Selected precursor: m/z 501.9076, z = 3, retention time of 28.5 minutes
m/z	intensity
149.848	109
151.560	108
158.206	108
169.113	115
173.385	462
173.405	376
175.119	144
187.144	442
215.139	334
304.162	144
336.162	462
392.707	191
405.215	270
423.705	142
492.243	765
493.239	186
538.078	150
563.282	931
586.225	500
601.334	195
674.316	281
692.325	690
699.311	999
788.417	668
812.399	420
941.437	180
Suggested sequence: GFDHEILEASTQ[Deamidated]R
P(correct): 0.99
Theoretical neutral mass: 1502.7001 Da
Matched intensity: 57%
Bonds covered: 8 of 12
Peak labels: 175.119: y1 | 304.162: y2 | 405.215: y3 | 492.243: y4 | 563.282: y5 | 586.225: b5 | 674.316: y6-H2O | 692.325: y6 | 699.311: b6 | 812.399: b7 | 941.437: b8

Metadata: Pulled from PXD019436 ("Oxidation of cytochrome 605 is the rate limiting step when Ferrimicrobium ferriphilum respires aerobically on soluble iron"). Taxon: Ferrimicrobium acidiphilum DSM 19497. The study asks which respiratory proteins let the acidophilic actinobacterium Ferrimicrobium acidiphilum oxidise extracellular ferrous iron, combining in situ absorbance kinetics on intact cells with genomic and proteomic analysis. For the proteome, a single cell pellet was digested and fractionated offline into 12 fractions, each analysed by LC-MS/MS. Conditions of this sample: run type: fraction series; strain: DSM 19497; material: cells; fraction: basic reverse phase fraction 05. The digesting enzyme was trypsin. Acquisition: HCD on Orbitrap Fusion.